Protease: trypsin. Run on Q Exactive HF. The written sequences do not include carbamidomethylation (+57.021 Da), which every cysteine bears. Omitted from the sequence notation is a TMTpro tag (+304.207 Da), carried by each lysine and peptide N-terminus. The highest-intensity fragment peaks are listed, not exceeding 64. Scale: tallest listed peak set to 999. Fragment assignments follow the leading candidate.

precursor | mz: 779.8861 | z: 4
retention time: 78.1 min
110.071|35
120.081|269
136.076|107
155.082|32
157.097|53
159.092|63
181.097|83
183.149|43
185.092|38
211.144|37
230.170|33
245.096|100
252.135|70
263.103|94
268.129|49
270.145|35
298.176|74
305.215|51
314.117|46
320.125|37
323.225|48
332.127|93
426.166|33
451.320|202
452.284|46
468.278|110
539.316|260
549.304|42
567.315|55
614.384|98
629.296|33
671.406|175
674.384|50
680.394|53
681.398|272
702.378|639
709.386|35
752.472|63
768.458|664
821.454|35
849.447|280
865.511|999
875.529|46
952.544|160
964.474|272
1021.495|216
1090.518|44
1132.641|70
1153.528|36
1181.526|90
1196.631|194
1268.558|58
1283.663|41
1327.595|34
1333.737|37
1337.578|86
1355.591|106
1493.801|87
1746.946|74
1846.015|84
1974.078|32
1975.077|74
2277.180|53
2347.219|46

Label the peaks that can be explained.
imm. F 120.081, imm. Y 136.076, int. PG 155.082, int. SP-CO 157.097, int. PL-CO 183.149, int. SP 185.092, int. PL 211.144, int. PM[Oxidation] 245.096, int. PPG 252.135, int. PTA 270.145, int. PLS 298.176, cleaved tag 305.215, int. SPM[Oxidation]-H2O 314.117, int. SPM[Oxidation] 332.127, y1 451.320, b1 468.278, b2 539.316, int. PTAPLS 567.315, y2 614.384, int. PLSPM[Oxidation]S 629.296, y3 671.406, a3 674.384, b3 702.378, y4 768.458, a4 821.454, b4 849.447, y5 865.511, y6 952.544, y8 1196.631, y9 1283.663, b9-NH3 1337.578, y11 1493.801

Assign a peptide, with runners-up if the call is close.
YAYFNGCSSPTAPLSPM[Oxidation]SPPGYK
Certainty: 0.99